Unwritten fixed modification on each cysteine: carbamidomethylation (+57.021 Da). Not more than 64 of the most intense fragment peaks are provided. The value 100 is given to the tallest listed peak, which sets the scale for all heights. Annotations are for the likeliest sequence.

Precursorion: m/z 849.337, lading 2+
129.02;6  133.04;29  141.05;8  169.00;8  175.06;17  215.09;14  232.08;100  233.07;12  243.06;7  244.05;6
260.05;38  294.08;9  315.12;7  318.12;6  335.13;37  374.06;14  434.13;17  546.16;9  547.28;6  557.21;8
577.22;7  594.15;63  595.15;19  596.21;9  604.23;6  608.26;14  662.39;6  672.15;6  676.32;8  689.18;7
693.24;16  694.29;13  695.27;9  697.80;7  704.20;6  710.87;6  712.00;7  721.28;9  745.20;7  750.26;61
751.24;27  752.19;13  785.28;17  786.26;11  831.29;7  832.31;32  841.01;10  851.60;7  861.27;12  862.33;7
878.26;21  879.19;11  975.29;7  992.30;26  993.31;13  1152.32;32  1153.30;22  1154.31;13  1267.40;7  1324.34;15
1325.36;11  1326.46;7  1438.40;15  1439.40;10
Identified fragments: 175.06 [y1 +R]; 335.13 [y2 +C]; 434.13 [y3 +V]; 594.15 [y4 +C]; 693.24 [y5 +V]; 750.26 [y6 +G]; 878.26 [y7 +Q]; 992.30 [y8 +N]; 1152.32 [y9 +C]; 1267.40 [y10 +D]; 1324.34 [y11 +G]; 1438.40 [y12 +N]; 260.05 [b2 +CV]; 374.06 [b3 +N]; 546.16 [b5 +GD]; 318.12 [y2-NH3]; 676.32 [y5-NH3]; 861.27 [y7-NH3]; 975.29 [y8-NH3]; 710.87 [y12-H2O(2+)]; 243.06 [b2-NH3]; 689.18 [b6-NH3]; 133.04 [a1]; 232.08 [a2]; 841.01 [precursor-NH3(2+)]; 595.15 [y4+i]; 751.24 [y6+i]; 862.33 [y7-NH3+i]; 879.19 [y7+i]; 993.31 [y8+i]; 1153.30 [y9+i]; 1325.36 [y11+i]; 1439.40 [y12+i]
Match: CVNGDCNQGVCVCR - firm, 99%
Mods: only the fixed ones | Chemical formula: C62H104N24O24S4 | Bonds covered: 12 of 13 | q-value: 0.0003 | From protein: Uncharacterized protein (A0A913YQI2) | Position in protein: 250-263 | Protein's organism: Exaiptasia diaphana

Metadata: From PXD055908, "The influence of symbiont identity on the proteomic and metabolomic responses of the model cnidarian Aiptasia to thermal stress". The sample under study is from Exaiptasia diaphana. Experimental condition: material: host tissue fraction (symbionts removed). Proteins were digested with trypsin. Note that the data were acquired on Orbitrap Fusion Lumos with HCD fragmentation. Fragment masses are of low resolution, good to about 0.5 m/z.